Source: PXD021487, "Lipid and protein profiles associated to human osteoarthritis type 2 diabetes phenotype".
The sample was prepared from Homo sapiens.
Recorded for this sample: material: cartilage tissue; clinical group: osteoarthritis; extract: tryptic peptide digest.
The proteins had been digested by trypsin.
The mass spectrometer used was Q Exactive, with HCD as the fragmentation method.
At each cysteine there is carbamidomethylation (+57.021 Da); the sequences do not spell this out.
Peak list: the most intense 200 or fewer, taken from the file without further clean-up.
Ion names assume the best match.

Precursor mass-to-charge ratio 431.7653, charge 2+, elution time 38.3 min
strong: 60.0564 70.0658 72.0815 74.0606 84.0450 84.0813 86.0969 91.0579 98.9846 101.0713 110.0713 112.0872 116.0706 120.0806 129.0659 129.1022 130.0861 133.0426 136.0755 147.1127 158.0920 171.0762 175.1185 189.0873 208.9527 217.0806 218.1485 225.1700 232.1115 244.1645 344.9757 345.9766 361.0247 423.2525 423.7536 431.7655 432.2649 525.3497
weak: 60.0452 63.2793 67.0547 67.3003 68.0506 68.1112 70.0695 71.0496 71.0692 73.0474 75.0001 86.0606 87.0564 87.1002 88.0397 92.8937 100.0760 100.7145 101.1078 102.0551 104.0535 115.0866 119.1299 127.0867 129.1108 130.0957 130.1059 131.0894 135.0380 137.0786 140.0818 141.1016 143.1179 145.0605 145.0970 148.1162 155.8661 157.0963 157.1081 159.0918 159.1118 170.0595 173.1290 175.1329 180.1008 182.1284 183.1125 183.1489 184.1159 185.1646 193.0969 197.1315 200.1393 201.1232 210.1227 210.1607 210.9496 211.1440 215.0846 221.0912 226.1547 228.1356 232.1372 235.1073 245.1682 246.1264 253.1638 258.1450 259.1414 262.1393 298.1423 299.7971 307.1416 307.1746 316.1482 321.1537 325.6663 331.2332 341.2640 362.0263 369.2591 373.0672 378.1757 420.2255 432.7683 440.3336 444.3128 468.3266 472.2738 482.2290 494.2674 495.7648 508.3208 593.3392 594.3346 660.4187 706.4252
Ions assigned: {"175.1185": "y(1)", "494.2674": "y(4)", "593.3392": "y(5)", "706.4252": "y(6)", "369.2591": "b(3)", "468.3266": "b(4)", "525.3497": "b(5)", "157.1081": "y(1)-H2O", "158.0920": "y(1)-NH3", "321.1537": "y(2)-NH3", "378.1757": "y(3)-NH3", "253.1638": "b(2)-NH3", "226.1547": "b(4)-NH3^2", "508.3208": "b(5)-NH3", "129.1108": "a(1)", "341.2640": "a(3)", "440.3336": "a(4)", "423.2525": "prec-NH3^2", "431.7655": "prec^2", "72.0815": "imm(V)", "86.0969": "imm(L/I)", "112.0872": "imm(R-NH3)", "136.0755": "imm(Y)", "87.1002": "imm(L/I) iso1", "137.0786": "imm(Y) iso1", "423.7536": "prec-NH3^2 iso1", "432.2649": "prec^2 iso1", "432.7683": "prec^2 iso2"}
Interpretation: RLVVGYR [99%]
Modifications: none
Calculated mass: 861.5185 Da
Error: -2.8 ppm
Share of listed intensity explained: 38%
Bond coverage: 6 of 6
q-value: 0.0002
Precursor neutral mass: 861.516 Da
Order taken from the database: none